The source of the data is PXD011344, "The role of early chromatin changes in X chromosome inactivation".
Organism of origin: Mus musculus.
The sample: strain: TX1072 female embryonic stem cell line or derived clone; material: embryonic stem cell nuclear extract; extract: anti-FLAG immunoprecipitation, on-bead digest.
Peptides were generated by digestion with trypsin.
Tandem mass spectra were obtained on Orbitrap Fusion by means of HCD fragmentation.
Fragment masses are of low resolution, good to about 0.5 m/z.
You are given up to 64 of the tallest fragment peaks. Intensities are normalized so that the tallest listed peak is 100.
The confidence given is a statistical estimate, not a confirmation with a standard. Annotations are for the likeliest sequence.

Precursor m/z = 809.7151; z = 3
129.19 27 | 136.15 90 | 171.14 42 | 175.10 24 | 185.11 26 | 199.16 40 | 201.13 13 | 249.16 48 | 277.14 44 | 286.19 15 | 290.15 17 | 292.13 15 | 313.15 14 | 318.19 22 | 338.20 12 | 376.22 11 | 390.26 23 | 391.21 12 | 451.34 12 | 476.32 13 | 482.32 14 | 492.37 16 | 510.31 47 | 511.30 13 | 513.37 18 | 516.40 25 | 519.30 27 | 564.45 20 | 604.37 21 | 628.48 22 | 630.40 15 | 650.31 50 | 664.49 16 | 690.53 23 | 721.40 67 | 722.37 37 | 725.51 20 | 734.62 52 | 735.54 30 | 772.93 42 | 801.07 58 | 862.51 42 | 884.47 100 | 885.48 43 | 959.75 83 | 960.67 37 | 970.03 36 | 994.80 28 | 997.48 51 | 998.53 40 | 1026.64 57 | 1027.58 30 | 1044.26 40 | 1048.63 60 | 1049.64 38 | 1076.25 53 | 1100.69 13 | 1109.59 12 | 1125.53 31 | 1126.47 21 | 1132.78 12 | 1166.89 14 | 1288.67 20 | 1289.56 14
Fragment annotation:
175.10  y1+ +R
390.26  y3+ +NT
519.30  y4+ +E
650.31  y5+ +M
721.40  y6+ +A
884.47  y7+ +Y
997.48  y8+ +L
1125.53  y9+ +Q
1288.67  y10+ +Y
801.07  y13++ +PSQ
959.75  y16++ +PGY
510.31  b5+
664.49  b7+ +PG
492.37  b5-H2O+
482.32  a5+
136.15  Imm-Y
511.30  b5+ isotope
722.37  y6+ isotope
885.48  y7+ isotope
998.53  y8+ isotope
1126.47  y9+ isotope
1289.56  y10+ isotope
Putative peptide: [Gln->pyro-Glu]-QLSPTPGYPSQYQLYAMENTR - 99%
Calculated mass: 2426.1213 Da
Error: +0.9 ppm
Share of listed intensity explained: 44%
Cleavages seen: 12 of 20
Protein match: Nuclear receptor corepressor 1 (Ncor1, Q60974)
Protein positions: 1596-1616
Organism: Mus musculus
Neutral mass: 2426.123 Da
Order not shown by the fragments: Q1-T5, P6-G7, P9-Q11, N19-T20